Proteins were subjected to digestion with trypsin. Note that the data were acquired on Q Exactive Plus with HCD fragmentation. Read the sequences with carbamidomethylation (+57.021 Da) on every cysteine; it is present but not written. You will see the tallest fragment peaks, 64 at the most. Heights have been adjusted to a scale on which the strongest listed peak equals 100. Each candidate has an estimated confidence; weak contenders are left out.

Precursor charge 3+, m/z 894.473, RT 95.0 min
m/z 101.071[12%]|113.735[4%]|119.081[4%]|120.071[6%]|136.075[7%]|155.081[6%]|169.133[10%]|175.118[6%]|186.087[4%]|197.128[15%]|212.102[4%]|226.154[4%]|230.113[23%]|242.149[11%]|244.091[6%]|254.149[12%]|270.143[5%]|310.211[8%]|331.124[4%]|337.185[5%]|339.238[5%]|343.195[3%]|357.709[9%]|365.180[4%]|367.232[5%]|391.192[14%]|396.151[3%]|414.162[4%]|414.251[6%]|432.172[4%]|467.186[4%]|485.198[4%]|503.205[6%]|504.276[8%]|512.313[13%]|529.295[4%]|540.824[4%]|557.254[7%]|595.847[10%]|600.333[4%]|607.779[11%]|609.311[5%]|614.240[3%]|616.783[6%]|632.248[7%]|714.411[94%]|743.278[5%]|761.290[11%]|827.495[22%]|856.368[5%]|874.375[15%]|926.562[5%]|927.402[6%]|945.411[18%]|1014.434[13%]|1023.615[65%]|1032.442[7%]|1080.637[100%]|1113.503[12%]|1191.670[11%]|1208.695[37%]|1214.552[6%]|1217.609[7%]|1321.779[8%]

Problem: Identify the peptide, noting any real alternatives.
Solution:
1. AGDSTAEELASVTQLQGPVLPIISER 0.99

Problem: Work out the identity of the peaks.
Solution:
175.118	y1
391.192	y3
504.276	y4
714.411	y6
357.709	y6²⁺
827.495	y7
414.251	y7²⁺
926.562	y8
1023.615	y9
512.313	y9²⁺
1080.637	y10
540.824	y10²⁺
1208.695	y11
1321.779	y12
244.091	b3
331.124	b4
432.172	b5
503.205	b6
632.248	b7
761.290	b8
874.375	b9
945.411	b10
1032.442	b11
600.333	y5-NH3
1191.670	y11-NH3
595.847	y11-H2O²⁺
414.162	b5-H2O
485.198	b6-H2O
614.240	b7-H2O
743.278	b8-H2O
856.368	b9-H2O
927.402	b10-H2O
1014.434	b11-H2O
1113.503	b12-H2O
1214.552	b13-H2O
101.071	a2
155.081	int GP
169.133	int PV-CO
186.087	int QG
197.128	int PV
212.102	int TQ-H2O
230.113	int TQ
242.149	int QL
254.149	int GPV
310.211	int PVL
343.195	int TQL
367.232	int GPVL

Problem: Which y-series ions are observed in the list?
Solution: y1, y3, y4, y6, y7, y8, y9, y10, y11 and y12.

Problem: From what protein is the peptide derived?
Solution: 60S ribosomal protein L13 (AXG93_891s1000, A0A176VM06), residues 135 to 160.

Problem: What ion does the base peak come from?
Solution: The signal at m/z 1080.637 corresponds to y10, namely the last 10 residues (GPVLPIISER), charge 1+.

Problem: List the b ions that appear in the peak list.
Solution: b3, b4, b5, b6, b7, b8, b9, b10 and b11.